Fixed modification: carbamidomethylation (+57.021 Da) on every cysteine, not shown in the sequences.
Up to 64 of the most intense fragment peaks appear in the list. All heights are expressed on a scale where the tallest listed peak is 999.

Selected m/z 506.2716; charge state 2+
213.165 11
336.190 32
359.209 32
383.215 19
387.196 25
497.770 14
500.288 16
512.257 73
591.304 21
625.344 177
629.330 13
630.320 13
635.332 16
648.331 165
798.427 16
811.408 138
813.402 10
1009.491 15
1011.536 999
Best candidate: K[Lactyl]WLEHAR (moderate, 75%); else another sequence or form (very weak, 25%)
Measured neutral mass: 1010.529 Da
Peak labels:
| m/z | ion |
|---|---|
| 383.215 | y3 |
| 512.257 | y4 |
| 625.344 | y5 |
| 811.408 | y6 |
| 387.196 | b2 |
| 500.288 | b3 |
| 629.330 | b4 |
| 359.209 | a2 |
| 1011.536 | precursor |

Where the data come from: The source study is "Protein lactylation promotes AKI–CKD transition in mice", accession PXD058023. Sample species: Mus musculus. Conditions of this sample: material: kidney. Proteins were digested with trypsin. Mass spectrometer: timsTOF Pro. Note that fragments of known charge are reported as if singly charged.